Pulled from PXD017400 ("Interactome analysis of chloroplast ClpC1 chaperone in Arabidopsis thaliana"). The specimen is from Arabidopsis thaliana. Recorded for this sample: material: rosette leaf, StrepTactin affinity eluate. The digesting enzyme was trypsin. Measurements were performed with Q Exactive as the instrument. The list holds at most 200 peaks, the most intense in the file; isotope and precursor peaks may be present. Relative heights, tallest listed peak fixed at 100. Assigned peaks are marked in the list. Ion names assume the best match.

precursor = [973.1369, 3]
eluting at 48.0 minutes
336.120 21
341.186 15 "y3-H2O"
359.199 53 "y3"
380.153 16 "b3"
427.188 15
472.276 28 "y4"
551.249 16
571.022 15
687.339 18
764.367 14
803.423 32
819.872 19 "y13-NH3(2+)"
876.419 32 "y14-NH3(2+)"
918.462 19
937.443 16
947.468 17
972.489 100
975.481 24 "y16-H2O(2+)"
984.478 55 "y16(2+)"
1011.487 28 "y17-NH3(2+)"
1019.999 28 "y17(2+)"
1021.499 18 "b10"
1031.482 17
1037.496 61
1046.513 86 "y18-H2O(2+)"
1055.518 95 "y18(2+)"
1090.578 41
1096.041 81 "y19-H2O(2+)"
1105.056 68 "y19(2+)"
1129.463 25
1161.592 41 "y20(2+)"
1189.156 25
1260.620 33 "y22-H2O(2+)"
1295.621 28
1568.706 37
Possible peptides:
- YTDESLVAAAQLSYQYISDRFLPDK, carrying an aluminium ion in place of three protons (+23.958 Da) at an undetermined site (0.40)
Measured neutral mass: 2916.389 Da